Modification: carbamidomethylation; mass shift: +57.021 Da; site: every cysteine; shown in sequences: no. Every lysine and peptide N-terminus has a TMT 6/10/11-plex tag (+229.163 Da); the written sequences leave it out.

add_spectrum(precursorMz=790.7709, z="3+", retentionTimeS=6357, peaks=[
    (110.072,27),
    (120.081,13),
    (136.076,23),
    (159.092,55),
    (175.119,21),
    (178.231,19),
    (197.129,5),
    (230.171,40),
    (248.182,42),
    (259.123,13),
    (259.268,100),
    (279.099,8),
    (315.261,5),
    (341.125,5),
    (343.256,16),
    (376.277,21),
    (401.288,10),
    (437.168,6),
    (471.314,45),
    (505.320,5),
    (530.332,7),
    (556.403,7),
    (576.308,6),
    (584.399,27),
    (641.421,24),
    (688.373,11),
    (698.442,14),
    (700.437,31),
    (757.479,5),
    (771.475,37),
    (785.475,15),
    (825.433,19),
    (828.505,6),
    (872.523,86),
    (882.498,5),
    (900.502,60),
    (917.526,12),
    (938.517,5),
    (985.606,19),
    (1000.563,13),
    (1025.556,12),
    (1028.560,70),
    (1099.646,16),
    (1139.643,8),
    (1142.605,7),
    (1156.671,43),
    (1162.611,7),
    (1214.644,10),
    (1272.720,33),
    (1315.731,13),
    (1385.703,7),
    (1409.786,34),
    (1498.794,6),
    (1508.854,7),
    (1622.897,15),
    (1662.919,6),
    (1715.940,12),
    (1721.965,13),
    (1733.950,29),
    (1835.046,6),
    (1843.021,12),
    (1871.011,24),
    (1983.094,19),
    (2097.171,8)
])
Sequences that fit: {"LQIGGSDQWGNITAGLELIR": "firm"}
PTMs: only the fixed ones
Chemical formula: C102[13C]4H173N28[15N]O32
Calculated monoisotopic mass: 2369.2906 Da
Precursor mass error: +0.1 ppm
Explained intensity: 54%
Cleavages seen: 17 of 19
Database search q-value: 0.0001
Protein's organism: Bacillus subtilis
Neutral mass: 2369.291 Da
Explained peaks:
m/z 872.52: y8+
m/z 1028.56: b8+
m/z 900.50: b7+
m/z 159.09: Imm-W
m/z 471.31: b2+
m/z 1156.67: y11+
m/z 230.17: cleaved tag
m/z 771.48: y7+
m/z 700.44: y6+
m/z 584.40: b3+
m/z 641.42: b4+
m/z 175.12: y1+
m/z 985.61: y9+
m/z 1099.65: y10+
m/z 343.26: b1+
m/z 785.48: b6+
m/z 698.44: b5+
m/z 1000.56: a8+
m/z 1214.64: b9+
m/z 401.29: y3+
m/z 1139.64: y11-NH3+
m/z 530.33: y4+
m/z 556.40: a3+
m/z 1385.70: b11+
m/z 1498.79: b12+
m/z 315.26: a1+
m/z 882.50: b7-H2O+
m/z 757.48: a6+

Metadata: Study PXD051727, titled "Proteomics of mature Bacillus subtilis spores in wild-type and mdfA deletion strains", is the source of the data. The sample is from Bacillus subtilis PY79. Conditions of this sample: strain: PY79; material: mature spores; extract: high pH reversed-phase peptide fraction; fraction: 6. Cleaved with trypsin. Recorded on Orbitrap Fusion.